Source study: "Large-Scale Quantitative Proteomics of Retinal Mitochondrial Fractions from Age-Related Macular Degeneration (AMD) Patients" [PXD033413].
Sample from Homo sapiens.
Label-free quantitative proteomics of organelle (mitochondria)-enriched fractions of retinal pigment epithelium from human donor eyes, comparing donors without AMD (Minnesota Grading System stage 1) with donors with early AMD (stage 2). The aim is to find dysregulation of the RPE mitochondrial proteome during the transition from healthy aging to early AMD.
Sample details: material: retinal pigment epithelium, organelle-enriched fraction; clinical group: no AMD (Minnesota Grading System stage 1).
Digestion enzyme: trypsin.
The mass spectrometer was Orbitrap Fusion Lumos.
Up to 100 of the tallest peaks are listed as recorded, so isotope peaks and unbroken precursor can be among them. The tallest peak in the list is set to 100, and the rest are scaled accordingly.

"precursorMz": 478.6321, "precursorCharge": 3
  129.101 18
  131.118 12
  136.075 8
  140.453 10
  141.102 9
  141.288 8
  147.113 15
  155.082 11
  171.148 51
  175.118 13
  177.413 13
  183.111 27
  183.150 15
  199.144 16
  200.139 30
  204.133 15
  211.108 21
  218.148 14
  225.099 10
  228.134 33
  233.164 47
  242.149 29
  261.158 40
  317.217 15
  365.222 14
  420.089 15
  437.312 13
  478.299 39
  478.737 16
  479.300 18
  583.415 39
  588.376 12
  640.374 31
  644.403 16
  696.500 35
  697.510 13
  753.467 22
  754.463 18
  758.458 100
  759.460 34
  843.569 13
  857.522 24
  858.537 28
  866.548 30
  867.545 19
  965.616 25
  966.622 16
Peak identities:
- y1-18, 129.10
- y1, 147.11
- a2, 200.14
- y2, 204.13
- b2-17, 211.11
- b2, 228.13
- y3, 317.22
- y6, 640.37
- b12(2+), 644.40
- y7, 753.47
- y7 M+1, 754.46
- y8, 866.55
- y8 M+1, 867.55
- y9, 965.62
- y9 M+1, 966.62
Assignment: LNLQVLLSHVLGK - very strong, 99%
PTMs: none | Elemental formula: C66H116N18O17 | Theoretical neutral mass: 1432.8766 Da | Explained intensity: 30% | Cleavages seen: 8 of 12 | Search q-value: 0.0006 | Precursor neutral mass: 1432.874 Da | Order not fixed by the main ion series: L1-N2, L3-Q4, S8-V10